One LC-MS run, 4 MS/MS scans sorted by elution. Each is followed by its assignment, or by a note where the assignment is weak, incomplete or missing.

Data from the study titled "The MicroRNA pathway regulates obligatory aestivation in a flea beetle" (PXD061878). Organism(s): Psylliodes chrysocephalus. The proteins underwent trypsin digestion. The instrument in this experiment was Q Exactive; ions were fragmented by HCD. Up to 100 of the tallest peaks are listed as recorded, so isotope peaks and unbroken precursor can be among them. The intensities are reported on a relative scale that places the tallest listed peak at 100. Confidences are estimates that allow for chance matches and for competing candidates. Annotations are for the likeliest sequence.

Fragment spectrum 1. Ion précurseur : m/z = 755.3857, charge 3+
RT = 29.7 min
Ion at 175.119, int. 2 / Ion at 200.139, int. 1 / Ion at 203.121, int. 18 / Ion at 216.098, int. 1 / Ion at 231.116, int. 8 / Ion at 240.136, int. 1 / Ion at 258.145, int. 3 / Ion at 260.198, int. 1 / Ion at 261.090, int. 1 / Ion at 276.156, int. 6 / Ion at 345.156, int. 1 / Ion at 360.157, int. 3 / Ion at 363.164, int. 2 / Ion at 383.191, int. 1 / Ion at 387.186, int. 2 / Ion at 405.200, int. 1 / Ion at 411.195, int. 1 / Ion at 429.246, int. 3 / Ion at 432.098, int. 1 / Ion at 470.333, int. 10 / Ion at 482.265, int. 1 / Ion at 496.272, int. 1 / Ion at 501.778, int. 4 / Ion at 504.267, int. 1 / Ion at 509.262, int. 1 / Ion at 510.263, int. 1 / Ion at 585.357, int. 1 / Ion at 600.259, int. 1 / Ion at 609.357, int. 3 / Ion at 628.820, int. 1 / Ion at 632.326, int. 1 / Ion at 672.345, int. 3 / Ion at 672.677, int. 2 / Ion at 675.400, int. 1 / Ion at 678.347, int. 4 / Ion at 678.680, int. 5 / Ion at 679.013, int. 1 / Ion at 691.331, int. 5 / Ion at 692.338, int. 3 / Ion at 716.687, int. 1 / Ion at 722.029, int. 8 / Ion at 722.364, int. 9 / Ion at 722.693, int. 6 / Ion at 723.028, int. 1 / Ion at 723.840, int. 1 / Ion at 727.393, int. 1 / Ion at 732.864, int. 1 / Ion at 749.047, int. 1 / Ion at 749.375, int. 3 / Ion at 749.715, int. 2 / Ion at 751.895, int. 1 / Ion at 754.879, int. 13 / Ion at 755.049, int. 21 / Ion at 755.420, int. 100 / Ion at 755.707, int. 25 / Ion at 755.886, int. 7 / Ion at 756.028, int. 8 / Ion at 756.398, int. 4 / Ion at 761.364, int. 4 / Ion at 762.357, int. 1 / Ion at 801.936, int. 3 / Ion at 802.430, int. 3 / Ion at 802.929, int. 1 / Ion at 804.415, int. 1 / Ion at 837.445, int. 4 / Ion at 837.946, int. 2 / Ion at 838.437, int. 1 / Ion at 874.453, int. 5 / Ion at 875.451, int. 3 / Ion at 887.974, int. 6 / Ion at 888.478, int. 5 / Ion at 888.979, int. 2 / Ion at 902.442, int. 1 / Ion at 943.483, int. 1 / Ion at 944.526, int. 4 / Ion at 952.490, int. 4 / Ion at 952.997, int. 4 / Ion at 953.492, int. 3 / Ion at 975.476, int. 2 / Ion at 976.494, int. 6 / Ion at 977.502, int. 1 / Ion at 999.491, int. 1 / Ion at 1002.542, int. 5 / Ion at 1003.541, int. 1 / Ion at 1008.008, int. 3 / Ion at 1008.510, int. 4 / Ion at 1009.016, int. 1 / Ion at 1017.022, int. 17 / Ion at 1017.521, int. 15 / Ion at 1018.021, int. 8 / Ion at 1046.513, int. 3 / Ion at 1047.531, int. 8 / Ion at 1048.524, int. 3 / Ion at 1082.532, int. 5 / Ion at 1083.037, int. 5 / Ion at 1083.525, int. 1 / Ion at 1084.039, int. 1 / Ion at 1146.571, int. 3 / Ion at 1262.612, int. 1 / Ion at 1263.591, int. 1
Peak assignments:
276.16 → y2
405.20 → y3
504.27 → y4
632.33 → y5
761.36 → y6
874.45 → y7
1002.54 → y8
501.78 → y8^2
801.94 → y13^2
837.45 → y14^2
887.97 → y15^2
952.49 → y16^2
1017.02 → y17^2
678.35 → y17^3
1082.53 → y18^2
722.03 → y18^3
231.12 → b2
360.16 → b3
751.90 → b13^2
258.15 → y2-H2O
387.19 → y3-H2O
943.48 → y16-H2O^2
1008.01 → y17-H2O^2
1008.51 → y17-NH3^2
203.12 → a2
749.05 → precursor-H2O^3
749.38 → precursor-NH3^3
755.05 → precursor^3
200.14 → internal AK
261.09 → internal ME
678.68 → y17^3 13C
679.01 → y17^3 13C2
722.36 → y18^3 13C
722.69 → y18^3 13C2
723.03 → y18^3 13C3
749.72 → precursor-NH3^3 13C
837.95 → y14^2 13C
875.45 → y7 13C
888.48 → y15^2 13C
888.98 → y15^2 13C2
953.00 → y16^2 13C
953.49 → y16^2 13C2
1003.54 → y8 13C
1009.02 → y17-NH3^2 13C
1017.52 → y17^2 13C
1018.02 → y17^2 13C2
1083.04 → y18^2 13C
Peptide: VMEETAKEETIKIEQVEEK with an M+1 precursor, probability 99%
Modifications: none; Molecular formula: C96H163N23O37S; Theoretical neutral mass: 2262.1301 Da; Neutral mass: 2263.135 Da (M+1 peak)

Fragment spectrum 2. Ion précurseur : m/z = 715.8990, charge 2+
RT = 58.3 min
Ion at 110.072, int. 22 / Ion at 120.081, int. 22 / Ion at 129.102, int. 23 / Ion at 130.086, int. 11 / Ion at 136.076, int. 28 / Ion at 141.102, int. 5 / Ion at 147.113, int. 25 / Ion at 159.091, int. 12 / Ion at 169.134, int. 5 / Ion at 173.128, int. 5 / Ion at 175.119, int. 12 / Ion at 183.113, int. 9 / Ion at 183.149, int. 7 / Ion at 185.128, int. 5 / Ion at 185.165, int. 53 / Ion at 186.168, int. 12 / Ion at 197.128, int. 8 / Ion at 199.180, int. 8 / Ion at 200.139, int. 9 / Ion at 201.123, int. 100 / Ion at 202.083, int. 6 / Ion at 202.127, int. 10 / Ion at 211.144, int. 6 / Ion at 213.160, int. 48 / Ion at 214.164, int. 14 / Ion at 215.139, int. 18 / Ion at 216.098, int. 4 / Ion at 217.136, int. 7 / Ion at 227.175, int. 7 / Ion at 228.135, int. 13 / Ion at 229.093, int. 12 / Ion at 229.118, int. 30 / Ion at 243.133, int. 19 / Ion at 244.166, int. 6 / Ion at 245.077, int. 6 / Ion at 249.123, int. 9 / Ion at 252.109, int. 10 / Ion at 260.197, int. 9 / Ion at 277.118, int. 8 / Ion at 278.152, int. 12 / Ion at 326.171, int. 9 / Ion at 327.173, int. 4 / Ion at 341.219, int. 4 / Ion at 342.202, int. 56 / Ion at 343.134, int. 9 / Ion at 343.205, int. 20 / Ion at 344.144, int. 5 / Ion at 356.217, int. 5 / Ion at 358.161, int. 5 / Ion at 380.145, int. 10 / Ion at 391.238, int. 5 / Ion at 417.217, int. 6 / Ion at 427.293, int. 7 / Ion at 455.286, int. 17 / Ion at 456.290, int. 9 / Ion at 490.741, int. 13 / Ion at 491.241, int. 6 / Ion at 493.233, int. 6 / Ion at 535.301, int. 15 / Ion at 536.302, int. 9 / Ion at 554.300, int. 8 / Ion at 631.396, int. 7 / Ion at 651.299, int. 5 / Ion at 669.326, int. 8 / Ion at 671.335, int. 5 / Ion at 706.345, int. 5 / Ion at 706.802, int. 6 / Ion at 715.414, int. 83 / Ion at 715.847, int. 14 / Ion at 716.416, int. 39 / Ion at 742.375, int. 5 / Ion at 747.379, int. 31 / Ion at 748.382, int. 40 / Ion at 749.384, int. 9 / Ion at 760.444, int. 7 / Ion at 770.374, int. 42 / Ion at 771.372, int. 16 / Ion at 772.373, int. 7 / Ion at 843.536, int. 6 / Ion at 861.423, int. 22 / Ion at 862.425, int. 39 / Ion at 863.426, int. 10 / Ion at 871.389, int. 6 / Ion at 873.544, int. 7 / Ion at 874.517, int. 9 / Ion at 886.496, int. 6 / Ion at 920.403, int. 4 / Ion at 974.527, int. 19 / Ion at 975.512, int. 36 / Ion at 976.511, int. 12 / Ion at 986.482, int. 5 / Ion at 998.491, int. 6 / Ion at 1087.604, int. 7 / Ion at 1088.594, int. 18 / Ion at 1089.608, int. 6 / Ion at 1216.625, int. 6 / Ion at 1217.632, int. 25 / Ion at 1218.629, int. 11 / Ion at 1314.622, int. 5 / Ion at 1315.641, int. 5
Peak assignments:
175.12 → y1
535.30 → y4
747.38 → y6
861.42 → y7
1216.63 → y10
213.16 → b2
342.20 → b3
455.29 → b4
185.17 → a2
427.29 → a4
341.22 → internal IIN
356.22 → internal EII
120.08 → F immonium
186.17 → a2 13C
214.16 → b2 13C
343.21 → b3 13C
456.29 → b4 13C
536.30 → y4 13C
748.38 → y6 13C
749.38 → y6 13C2
862.43 → y7 13C
863.43 → y7 13C2
1217.63 → y10 13C
1218.63 → y10 13C2
Peptide: LVEIINPDFVNR with an M+2 precursor, probability 99%
Modifications: none; Molecular formula: C65H105N17O19; Theoretical neutral mass: 1427.7773 Da; Neutral mass: 1429.783 Da (M+2 peak)

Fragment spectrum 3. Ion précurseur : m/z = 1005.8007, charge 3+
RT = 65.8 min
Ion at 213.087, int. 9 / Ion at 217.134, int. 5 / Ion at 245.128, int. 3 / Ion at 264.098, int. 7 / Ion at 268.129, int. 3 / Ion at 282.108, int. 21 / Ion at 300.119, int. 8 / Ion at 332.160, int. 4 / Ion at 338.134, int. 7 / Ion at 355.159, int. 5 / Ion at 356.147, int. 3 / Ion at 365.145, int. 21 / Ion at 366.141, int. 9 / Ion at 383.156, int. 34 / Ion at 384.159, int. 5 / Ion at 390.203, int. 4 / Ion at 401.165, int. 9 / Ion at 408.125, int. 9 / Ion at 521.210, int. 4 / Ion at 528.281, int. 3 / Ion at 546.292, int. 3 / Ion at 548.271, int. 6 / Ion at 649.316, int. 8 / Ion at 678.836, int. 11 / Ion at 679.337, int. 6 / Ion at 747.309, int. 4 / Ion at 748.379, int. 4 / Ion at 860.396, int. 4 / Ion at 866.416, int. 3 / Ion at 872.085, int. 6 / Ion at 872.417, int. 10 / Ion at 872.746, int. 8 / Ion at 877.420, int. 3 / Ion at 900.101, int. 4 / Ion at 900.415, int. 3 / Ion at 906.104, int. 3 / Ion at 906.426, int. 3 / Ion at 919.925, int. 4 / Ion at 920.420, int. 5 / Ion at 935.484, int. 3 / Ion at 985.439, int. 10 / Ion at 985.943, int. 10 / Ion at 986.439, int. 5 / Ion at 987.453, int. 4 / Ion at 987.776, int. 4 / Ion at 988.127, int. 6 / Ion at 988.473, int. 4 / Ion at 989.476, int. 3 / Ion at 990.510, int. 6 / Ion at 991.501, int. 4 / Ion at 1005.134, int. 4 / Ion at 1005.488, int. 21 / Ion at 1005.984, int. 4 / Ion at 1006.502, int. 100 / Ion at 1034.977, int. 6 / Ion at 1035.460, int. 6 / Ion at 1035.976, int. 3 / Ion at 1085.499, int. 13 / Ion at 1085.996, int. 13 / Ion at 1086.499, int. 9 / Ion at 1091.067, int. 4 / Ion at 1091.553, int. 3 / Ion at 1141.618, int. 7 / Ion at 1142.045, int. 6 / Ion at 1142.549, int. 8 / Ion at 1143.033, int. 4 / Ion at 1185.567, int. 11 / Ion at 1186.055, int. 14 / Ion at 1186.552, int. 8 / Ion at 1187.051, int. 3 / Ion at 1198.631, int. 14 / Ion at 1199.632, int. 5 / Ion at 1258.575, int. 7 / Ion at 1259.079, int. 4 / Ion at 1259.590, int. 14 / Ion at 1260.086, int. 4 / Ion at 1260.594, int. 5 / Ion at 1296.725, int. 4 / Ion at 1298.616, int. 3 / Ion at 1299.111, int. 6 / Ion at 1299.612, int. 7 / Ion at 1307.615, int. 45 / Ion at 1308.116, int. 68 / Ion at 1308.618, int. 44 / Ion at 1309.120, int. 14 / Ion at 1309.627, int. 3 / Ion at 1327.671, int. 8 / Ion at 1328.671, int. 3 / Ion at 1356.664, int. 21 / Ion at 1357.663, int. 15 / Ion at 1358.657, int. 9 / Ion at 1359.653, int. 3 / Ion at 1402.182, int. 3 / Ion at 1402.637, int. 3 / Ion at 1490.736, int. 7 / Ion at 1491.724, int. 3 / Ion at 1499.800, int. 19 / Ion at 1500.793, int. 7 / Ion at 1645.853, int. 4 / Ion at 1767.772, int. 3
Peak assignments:
390.20 → y4
548.27 → y6
649.32 → y7
748.38 → y8
877.42 → y9
990.51 → y10
1356.66 → y14
678.84 → y14^2
1767.77 → y17
919.93 → y18^2
985.44 → y19^2
1034.98 → y20^2
1085.50 → y21^2
1142.05 → y22^2
1185.57 → y23^2
1307.62 → y25^2
213.09 → b2
300.12 → b3
401.17 → b4
860.40 → y9-NH3
1298.62 → y25-H2O^2
282.11 → b3-H2O
383.16 → b4-H2O
217.13 → internal PF-CO
245.13 → internal PF
332.16 → internal PFS
546.29 → internal PFSLT
384.16 → b4-H2O 13C
679.34 → y14^2 13C
920.42 → y18^2 13C
985.94 → y19^2 13C
986.44 → y19^2 13C2
1086.00 → y21^2 13C
1086.50 → y21^2 13C2
1142.55 → y22^2 13C
1299.11 → y25-H2O^2 13C
1299.61 → y25-H2O^2 13C2
1308.12 → y25^2 13C
1308.62 → y25^2 13C2
1309.12 → y25^2 13C3
1357.66 → y14 13C
1358.66 → y14 13C2
1359.65 → y14 13C3
Peptide: DPSTPFSLTVMANC[Carbamidomethyl]HPPGDIEVTGTGEGK with an M+1 precursor, probability 99%
Modifications: carbamidomethylation on C14; Molecular formula: C128H200N34O46S2; Theoretical neutral mass: 3013.3797 Da; Neutral mass: 3014.380 Da (M+1 peak)

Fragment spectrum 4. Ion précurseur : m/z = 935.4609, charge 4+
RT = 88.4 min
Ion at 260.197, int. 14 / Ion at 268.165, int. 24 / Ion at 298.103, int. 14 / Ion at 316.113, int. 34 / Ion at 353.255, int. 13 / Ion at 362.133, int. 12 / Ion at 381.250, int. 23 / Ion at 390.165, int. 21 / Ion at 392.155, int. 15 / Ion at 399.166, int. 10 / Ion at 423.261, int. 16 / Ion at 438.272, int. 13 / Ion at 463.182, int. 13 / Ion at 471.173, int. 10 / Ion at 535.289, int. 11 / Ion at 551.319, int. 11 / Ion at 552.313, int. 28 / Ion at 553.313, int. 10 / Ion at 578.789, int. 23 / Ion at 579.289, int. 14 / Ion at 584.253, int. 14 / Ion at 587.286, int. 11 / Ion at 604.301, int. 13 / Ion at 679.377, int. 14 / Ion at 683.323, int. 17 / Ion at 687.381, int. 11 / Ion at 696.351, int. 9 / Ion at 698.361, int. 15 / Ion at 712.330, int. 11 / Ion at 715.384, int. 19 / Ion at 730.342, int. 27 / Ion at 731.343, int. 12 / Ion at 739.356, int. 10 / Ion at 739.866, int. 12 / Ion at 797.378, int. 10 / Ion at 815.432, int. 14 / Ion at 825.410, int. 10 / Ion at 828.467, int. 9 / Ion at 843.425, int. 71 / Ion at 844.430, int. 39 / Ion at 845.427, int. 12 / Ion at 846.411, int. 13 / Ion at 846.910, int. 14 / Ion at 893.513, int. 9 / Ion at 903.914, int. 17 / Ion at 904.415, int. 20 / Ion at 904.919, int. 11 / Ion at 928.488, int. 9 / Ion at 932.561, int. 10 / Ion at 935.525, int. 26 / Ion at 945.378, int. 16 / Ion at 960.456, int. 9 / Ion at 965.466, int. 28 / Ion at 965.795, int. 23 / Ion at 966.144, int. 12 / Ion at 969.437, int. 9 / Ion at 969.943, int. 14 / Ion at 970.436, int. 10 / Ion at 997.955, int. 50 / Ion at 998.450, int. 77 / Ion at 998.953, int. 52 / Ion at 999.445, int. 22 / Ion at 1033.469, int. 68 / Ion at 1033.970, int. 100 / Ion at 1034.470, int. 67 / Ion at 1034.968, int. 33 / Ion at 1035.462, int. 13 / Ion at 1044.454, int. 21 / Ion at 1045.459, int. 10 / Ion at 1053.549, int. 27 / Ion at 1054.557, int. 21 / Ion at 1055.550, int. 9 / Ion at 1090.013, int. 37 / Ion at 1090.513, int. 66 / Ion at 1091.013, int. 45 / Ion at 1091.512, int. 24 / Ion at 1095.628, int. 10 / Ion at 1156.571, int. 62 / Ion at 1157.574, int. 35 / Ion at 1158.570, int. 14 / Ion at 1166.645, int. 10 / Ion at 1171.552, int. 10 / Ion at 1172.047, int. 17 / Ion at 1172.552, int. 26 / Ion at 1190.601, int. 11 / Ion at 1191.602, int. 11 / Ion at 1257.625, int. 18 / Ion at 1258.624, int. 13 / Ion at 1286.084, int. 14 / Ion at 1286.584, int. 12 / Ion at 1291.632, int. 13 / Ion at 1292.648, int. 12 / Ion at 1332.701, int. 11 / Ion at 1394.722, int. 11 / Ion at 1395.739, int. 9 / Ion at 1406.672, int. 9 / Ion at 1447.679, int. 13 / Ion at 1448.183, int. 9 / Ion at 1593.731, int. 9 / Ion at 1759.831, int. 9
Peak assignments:
260.20 → y2
423.26 → y3
551.32 → y4
679.38 → y5
893.51 → y7
1190.60 → y9
1291.63 → y10
1406.67 → y11
739.36 → y12^2
846.41 → y14^2
903.91 → y15^2
969.44 → y16^2
997.96 → y17^2
1033.47 → y18^2
1090.01 → y19^2
1171.55 → y20^2
1286.08 → y22^2
1447.68 → y25^2
965.47 → y25^3
316.11 → b3
463.18 → b4
730.34 → b7
843.43 → b8
1053.55 → b10
1166.65 → b11
587.29 → y9-NH3^2
298.10 → b3-H2O
712.33 → b7-H2O
825.41 → b8-H2O
815.43 → a8
268.17 → internal PGL
381.25 → internal PGLI
438.27 → internal PLIN
731.34 → b7 13C
844.43 → b8 13C
845.43 → b8 13C2
846.91 → y14^2 13C
904.42 → y15^2 13C
904.92 → y15^2 13C2
965.80 → y25^3 13C
969.94 → y16^2 13C
970.44 → y16^2 13C2
998.45 → y17^2 13C
998.95 → y17^2 13C2
1033.97 → y18^2 13C
1034.47 → y18^2 13C2
1034.97 → y18^2 13C3
1054.56 → b10 13C
1090.51 → y19^2 13C
1091.01 → y19^2 13C2
1091.51 → y19^2 13C3
1172.05 → y20^2 13C
1172.55 → y20^2 13C2
1191.60 → y9 13C
1286.58 → y22^2 13C
1448.18 → y25^2 13C
Peptide: EGEFPGLIPLINN[Deamidated]YLAGMDVDADTHC[Carbamidomethyl]TIQQYLK with an M+2 precursor, probability 60%; alternatively EGEFPGLIPLINNYLAGMDVDADTHC[Carbamidomethyl]TIQQYLK with an M+3 precursor, probability 15%; alternatively EGEFPGLIPLIN[Deamidated]NYLAGMDVDADTHC[Carbamidomethyl]TIQQYLK with an M+2 precursor, probability 15%
Neutral mass: 3737.814 Da (M+2 peak)